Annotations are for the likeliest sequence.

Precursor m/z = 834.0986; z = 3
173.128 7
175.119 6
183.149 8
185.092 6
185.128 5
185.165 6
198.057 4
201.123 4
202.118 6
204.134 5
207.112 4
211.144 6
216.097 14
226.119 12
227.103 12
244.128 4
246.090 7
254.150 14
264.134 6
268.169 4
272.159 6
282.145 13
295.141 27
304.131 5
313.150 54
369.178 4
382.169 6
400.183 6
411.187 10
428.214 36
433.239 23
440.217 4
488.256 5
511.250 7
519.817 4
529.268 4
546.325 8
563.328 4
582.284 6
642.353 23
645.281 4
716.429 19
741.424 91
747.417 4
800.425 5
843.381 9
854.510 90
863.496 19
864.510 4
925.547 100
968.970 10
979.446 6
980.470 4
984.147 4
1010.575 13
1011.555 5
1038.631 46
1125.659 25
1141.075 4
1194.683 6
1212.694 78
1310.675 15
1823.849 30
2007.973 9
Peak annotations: 173.128: LS-28 internal; 185.092: SP internal; 185.128: LA internal; 201.123: LS internal; 216.097: SQ internal; 226.119: y2-18; 227.103: y2-17; 244.128: y2; 254.150: ALS-18 internal; 272.159: ALS internal; 313.150: y3-18; 400.183: SPSQ internal; 411.187: y4-17; 428.214: y4; 519.817: b10^2+; 529.268: b5; 563.328: b11^2+; 642.353: b6; 741.424: b7; 747.417: b15-18^2+; 854.510: b8; 925.547: b9; 1038.631: b10; 1125.659: b11; 1194.683: b12-18; 1212.694: b12
Top candidate: RTAAELVLALSSPTTASAASSSPSQP
How sure: 0.90
PTMs: none
Monoisotopic mass: 2499.2817 Da
Precursor error: -3.1 ppm
Matched intensity: 67%
Bond coverage: 10 of 25
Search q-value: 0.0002
Protein: Putative PLP-dependent glutamine-scyllo-inositol transaminase (NVIE_023850, A0A060HT36)
Residues: 357-382
Protein's organism: Nitrososphaera viennensis

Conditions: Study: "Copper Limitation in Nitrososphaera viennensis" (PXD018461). organism=Nitrososphaera viennensis EN76. Sample details: strain: EN76; material: cells; treatment: copper limitation (TETA chelator); time: 13 days; extract: TRIzol protein extract. Protease for the digest: trypsin. Source instrument: Q Exactive Plus. Fragment peaks have been charge-reduced to 1+ wherever their charge could be determined.